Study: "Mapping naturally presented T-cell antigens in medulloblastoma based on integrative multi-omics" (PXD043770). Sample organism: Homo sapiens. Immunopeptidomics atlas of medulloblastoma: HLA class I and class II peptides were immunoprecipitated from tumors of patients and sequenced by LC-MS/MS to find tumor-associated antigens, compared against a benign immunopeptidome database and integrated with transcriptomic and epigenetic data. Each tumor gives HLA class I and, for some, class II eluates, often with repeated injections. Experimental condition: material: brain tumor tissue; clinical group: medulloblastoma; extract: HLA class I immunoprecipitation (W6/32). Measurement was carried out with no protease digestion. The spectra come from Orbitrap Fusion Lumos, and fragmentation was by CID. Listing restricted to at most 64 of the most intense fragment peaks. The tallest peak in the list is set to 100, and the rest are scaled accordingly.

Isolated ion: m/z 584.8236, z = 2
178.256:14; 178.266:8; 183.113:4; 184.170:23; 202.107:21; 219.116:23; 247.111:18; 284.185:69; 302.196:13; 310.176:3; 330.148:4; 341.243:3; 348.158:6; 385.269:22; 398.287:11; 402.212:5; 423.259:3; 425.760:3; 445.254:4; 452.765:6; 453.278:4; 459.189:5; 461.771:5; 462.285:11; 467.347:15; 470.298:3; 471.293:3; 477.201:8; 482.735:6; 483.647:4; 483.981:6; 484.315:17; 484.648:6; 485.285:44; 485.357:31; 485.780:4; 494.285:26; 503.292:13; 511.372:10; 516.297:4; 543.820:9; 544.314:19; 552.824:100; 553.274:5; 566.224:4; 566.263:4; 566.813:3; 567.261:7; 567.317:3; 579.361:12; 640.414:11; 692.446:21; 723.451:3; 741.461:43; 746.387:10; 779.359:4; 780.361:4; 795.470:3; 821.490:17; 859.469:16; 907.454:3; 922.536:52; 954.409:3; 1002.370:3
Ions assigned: 310.176 y2 +KY; 423.259 y3 +L; 579.361 y4 +R; 692.446 y5 +I; 821.490 y6 +E; 922.536 y7 +T; 461.771 y7(2+); 247.111 b2 +M[Oxidation]V; 348.158 b3 +T; 477.201 b4 +E; 746.387 b6 +IR; 859.469 b7 +L; 494.285 b8(2+) +K; 452.765 y7-H2O(2+); 183.113 b2-CH4SO; 330.148 b3-H2O; 459.189 b4-H2O; 795.470 b7-CH4SO; 485.285 b8-H2O(2+); 219.116 a2; 552.824 precursor-CH4SO(2+); 398.287 internal RLK; 511.372 internal IRLK
Possible identities:
1) M[Oxidation]VTEIRLKY | 0.99
Chemical formula: C52H89N13O15S
Calculated monoisotopic mass: 1167.6322 Da
Mass error: +0.4 ppm
Bonds covered: 7 of 8
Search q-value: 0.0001
Protein: Splicing factor 3B subunit 3 (SF3B3, Q15393)
Protein positions: 321-329
Species: Homo sapiens
Measured neutral mass: 1167.633 Da
Order not fixed by the main ion series: M1-V2